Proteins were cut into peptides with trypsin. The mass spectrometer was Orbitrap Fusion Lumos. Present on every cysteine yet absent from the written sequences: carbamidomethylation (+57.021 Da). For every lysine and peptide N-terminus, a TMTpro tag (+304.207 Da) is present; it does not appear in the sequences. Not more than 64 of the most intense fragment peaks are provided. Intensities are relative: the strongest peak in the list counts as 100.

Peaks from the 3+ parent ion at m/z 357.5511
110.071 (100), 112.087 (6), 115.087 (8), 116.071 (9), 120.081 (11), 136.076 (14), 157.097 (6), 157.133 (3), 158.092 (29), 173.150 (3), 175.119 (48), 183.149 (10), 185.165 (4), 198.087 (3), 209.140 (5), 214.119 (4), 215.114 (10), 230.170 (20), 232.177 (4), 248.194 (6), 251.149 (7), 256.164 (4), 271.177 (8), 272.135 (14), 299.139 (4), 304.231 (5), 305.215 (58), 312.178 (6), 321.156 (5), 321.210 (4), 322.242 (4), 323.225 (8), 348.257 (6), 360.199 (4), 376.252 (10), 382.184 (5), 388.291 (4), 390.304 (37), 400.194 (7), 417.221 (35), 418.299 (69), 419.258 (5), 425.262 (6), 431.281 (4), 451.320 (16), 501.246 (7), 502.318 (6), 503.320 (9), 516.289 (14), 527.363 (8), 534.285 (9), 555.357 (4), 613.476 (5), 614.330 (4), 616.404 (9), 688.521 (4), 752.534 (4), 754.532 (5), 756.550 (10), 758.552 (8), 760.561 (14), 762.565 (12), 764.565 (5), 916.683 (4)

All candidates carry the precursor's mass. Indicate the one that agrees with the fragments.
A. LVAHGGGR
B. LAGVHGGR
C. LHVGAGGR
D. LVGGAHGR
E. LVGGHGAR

Best fit: C
The b and y ion matches total 2 for A, 2 for B, 6 for C, 2 for D and 2 for E.

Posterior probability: 99%
Annotation:
110.071 imm H
112.087 imm R-NH3
157.097 int(VG)
158.092 y1-NH3
175.119 y1
215.114 y2-NH3
272.135 y3-NH3
305.215 whole tag
360.199 y4
390.304 a1
400.194 y5-NH3
417.221 y5
418.299 b1
516.289 y6
527.363 a2
555.357 b2